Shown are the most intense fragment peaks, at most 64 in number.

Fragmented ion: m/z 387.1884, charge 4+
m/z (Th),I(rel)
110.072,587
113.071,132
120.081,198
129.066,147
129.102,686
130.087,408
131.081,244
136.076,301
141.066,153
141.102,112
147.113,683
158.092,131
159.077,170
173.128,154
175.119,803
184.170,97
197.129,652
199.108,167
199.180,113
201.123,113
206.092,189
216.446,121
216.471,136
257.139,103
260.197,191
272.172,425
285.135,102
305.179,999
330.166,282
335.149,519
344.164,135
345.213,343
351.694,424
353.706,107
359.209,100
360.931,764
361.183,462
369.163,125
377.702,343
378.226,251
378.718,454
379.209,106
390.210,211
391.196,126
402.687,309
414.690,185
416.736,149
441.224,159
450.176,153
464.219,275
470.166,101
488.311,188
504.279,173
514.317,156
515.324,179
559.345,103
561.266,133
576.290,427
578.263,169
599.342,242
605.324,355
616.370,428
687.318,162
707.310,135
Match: HFVGM[Carbamidomethyl]LPEKDC[Carbamidomethyl]R, probability 65%; [Carbamidomethyl]-HFVGMLPEKDC[Carbamidomethyl]R, probability 5%; none of these, probability 30%
The doubt is over which residue is modified.
Observed mass: 1544.724 Da
Fragment annotation for the first candidate: 110.072 = H immonium | 120.081 = F immonium | 158.092 = y1-NH3 | 175.119 = y1 | 257.139 = a2 | 285.135 = b2 | 335.149 = y2 | 402.687 = y6++ | 441.224 = b4 | 450.176 = y3 | 707.310 = y5

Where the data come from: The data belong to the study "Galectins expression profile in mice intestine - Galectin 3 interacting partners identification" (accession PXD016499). Sampled organism(s): Mus musculus. Jejunum enterocyte lysates (Triton X-100/NP40); lactose-agarose pull-down with on-bead trypsin/LysC digestion, or Gal3-His Ni-NTA pull-down, SDS-PAGE band, in-gel digestion, StageTip desalting; nanoLC-MS/MS on Q Exactive HF-X or Orbitrap Fusion. Recorded for this sample: strain: C57BL/6; material: jejunum enterocytes. Cleaved with trypsin. These are HCD spectra.